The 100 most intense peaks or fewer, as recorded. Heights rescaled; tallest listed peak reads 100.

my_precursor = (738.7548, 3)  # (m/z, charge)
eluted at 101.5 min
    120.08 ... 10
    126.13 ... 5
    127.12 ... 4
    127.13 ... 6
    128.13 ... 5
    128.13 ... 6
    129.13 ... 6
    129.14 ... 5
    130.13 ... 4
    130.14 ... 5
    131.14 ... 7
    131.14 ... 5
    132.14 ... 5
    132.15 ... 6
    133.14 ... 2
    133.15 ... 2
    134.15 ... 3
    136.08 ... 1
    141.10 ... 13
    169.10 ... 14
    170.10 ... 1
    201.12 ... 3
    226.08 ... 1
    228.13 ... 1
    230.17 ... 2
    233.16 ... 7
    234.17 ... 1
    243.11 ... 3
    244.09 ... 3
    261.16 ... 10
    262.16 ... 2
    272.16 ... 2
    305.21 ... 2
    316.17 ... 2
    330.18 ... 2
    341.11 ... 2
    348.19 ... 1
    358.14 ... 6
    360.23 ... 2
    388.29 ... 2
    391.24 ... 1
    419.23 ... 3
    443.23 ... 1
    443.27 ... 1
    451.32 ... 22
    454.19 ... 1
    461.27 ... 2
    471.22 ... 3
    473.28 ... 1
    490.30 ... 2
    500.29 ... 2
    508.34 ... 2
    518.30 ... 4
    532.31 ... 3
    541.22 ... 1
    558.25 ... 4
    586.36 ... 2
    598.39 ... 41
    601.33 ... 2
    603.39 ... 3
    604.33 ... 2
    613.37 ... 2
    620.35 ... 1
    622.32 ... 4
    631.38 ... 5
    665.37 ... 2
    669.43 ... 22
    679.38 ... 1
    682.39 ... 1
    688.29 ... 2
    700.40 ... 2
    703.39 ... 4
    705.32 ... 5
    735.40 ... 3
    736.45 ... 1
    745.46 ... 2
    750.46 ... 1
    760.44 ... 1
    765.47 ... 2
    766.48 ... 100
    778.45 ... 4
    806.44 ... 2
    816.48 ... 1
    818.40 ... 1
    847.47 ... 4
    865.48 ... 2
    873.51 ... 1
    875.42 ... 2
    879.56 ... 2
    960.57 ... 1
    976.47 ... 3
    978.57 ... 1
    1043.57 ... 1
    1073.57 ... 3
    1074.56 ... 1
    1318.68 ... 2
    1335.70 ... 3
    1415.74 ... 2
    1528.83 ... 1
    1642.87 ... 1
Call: LFVTGLFSLNQDIPAFK(+304.21)
Est. probability: 99%
Modified residues: a TMTpro tag on K17
Calculated mass: 2213.2421 Da
Precursor error: +0.2 ppm
Cleavages seen: 13 of 16
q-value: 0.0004
Neutral mass: 2213.243 Da
Assignments:
ion	m/z
y4	766.48
y2	598.39
y1	451.32
y3	669.43
internal-PA	169.10
internal-PA-CO	141.10
imm. F	120.08
b2	261.16
a2	233.16
tag reporter	131.14
tag reporter	129.13
tag reporter	132.15
internal-NQD	358.14
tag reporter	128.13
tag reporter	127.13
tag reporter	126.13
b6	631.38
tag reporter	129.14
tag reporter	130.14
tag reporter	131.14
tag reporter	128.13
tag reporter	132.14
tag reporter	127.12
tag reporter	130.13
b5	518.30
b8-H2O	847.47
b7	778.45
b12	1335.70
internal-VT	201.12
internal-NQ	243.11
a6	603.39
tag reporter	134.15
internal-LNQD	471.22
internal-QD	244.09
internal-TGLF	419.23
b8	865.48
y5	879.56
a5	490.30
internal-TGL	272.16
b3	360.23
tag reporter	133.14
b4	461.27
b5-H2O	500.29
internal-PAF	316.17
tag reporter	133.15
internal-FVT-H2O	330.18
b12-NH3	1318.68
b2 13C	262.16
b6-H2O	613.37
cleaved tag	305.21
a7	750.46
internal-PA 13C	170.10
internal-FVT	348.19
internal-LN	228.13
b7-H2O	760.44
b9	978.57
a2 13C	234.17
internal-SLNQ	443.23
b4-H2O	443.27

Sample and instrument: The sample derives from Rattus norvegicus. The sample: material: hippocampus; time: young adult (8 weeks old at start); tmt mix: ethanol gavage and water gavage rats; fraction: 21. Enzyme used for proteolysis: trypsin. The instrument in this experiment was Q Exactive HF.